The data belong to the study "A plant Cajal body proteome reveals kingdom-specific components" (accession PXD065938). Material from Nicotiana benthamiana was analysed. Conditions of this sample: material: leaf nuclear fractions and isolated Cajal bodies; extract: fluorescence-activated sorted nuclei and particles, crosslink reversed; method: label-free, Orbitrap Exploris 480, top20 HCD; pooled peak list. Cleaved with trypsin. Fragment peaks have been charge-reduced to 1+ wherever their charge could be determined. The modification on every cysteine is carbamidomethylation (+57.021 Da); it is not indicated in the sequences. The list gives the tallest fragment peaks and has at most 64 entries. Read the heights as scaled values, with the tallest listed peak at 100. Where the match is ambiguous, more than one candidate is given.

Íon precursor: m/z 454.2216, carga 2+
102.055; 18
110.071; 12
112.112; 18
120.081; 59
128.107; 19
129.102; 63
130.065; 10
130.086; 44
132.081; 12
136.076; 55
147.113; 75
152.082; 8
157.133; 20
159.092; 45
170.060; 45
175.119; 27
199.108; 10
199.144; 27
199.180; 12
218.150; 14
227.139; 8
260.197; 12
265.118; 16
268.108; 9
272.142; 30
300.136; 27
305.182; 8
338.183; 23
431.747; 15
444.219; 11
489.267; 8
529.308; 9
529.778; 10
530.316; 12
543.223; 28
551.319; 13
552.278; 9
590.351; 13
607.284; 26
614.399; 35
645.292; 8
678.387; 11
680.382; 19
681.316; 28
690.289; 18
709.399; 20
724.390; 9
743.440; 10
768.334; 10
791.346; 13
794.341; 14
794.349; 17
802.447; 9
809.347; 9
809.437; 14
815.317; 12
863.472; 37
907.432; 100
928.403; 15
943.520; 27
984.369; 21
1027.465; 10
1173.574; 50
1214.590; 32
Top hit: [+26.0157]-LCENFAK (strong, 85%)
Theoretical neutral mass: 906.4269 Da | Precursor mass error: +1.9 ppm | Backbone bonds with an ion: 5 of 6 | Precursor neutral mass: 906.429 Da
Identified fragments:
- imm E, 102.055
- a1, 112.112
- imm F, 120.081
- y1-H2O, 129.102
- y1-NH3, 130.086
- y1, 147.113
- y2, 218.150
- a2, 272.142
- b2, 300.136
- b4, 543.223
- b5, 690.289
- y6, 768.334
- precursor, 907.432